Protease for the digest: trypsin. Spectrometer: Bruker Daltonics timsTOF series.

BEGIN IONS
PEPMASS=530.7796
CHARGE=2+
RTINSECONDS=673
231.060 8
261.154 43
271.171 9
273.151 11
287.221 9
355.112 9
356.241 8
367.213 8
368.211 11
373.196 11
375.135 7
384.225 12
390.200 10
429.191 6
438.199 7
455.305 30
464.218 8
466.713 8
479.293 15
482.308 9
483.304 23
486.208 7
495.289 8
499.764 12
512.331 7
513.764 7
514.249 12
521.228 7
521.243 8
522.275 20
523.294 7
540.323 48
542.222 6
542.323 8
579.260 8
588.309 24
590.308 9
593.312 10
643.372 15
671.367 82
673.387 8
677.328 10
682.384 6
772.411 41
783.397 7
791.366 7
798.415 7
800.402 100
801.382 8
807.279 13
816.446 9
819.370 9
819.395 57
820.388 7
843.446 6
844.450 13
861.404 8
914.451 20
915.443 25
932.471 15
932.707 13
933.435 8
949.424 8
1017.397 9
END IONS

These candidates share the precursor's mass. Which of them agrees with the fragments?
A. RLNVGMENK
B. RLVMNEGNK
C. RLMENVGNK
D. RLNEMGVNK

(A)
b and y ions that find a matching peak: 10 for A, 4 for B, 4 for C and 5 for D.

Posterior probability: 99%
Peak annotations:
y2 261.154
y3 390.200
y4 521.243
y6 677.328
y7 791.366
b4 483.304
b5 540.323
b6 671.367
b7 800.402
b8 914.451
b3-NH3 367.213
b5-NH3 523.294
b7-NH3 783.397
a3 356.241
a4 455.305
a5 512.331
a6 643.372
a7 772.411
parent-NH3^2+ 522.275
int(MEN) 375.135
int(LNVG) 384.225